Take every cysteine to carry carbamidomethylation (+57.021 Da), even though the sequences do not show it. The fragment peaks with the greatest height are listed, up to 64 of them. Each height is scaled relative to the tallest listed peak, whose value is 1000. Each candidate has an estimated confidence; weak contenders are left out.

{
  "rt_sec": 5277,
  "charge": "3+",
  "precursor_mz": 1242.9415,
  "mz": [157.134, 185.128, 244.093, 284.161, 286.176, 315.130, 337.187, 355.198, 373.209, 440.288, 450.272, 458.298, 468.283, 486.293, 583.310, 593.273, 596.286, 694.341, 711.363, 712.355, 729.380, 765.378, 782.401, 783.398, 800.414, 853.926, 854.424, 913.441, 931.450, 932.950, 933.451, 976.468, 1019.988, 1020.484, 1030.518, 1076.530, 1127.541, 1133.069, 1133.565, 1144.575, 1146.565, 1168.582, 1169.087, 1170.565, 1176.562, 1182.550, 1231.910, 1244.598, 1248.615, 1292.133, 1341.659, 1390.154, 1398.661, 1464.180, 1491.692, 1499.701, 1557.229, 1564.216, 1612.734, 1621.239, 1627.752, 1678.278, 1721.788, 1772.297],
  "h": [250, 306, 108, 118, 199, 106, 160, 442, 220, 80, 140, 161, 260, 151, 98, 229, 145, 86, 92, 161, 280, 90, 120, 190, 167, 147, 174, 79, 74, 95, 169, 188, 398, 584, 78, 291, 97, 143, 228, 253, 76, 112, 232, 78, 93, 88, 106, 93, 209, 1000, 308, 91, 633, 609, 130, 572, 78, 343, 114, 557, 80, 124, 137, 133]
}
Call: ALTSLNEAMNVSCALLSSGTGPRPISCTTSTTWSR
Chance of being right: 0.99
Elemental formula: C154H256N46O55S3
Intensity explained: 82%
Bonds covered: 18 of 34
Protein: Fanconi anemia core complex-associated protein 100 (FAAP100, Q0VG06)
Residues: 482-516
Protein's organism: Homo sapiens
Fragment matches: 853.926 is y15^2+; 932.950 is y17^2+ +GT; 976.468 is y18^2+ +S; 1019.988 is y19^2+ +S; 1076.530 is y20^2+ +L; 1133.069 is y21^2+ +L; 1168.582 is y22^2+ +A; 1248.615 is y23^2+ +C; 1292.133 is y24^2+ +S; 1341.659 is y25^2+ +V; 1398.661 is y26^2+ +N; 1464.180 is y27^2+ +M; 1499.701 is y28^2+ +A; 1564.216 is y29^2+ +E; 1621.239 is y30^2+ +N; 185.128 is b2 +AL; 286.176 is b3 +T; 373.209 is b4 +S; 486.293 is b5 +L; 729.380 is b7 +NE; 800.414 is b8 +A; 931.450 is b9 +M; 1144.575 is b11 +NV; 1390.154 is y26-17^2+; 1612.734 is y30-17^2+; 355.198 is b4-18; 468.283 is b5-18; 583.310 is b6-17; 711.363 is b7-18; 712.355 is b7-17; 782.401 is b8-18; 783.398 is b8-17; 913.441 is b9-18; 1127.541 is b11-17; 157.134 is a2; 458.298 is a5; 244.093 is internal NE; 315.130 is internal NEA; 854.424 is y15^2+ 13C; 933.451 is y17^2+ 13C; 1020.484 is y19^2+ 13C; 1133.565 is y21^2+ 13C; 1169.087 is y22^2+ 13C

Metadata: The sample originates from Homo sapiens. Sample details: extract: whole proteome; method: triplex SILAC (light/medium/heavy), basic reversed-phase fractionation, Q Exactive; silac mix: light DMSO, medium lenalidomide 1 uM, heavy lenalidomide 10 uM; fraction: 10. For digestion, trypsin was used. The fragments were produced by HCD.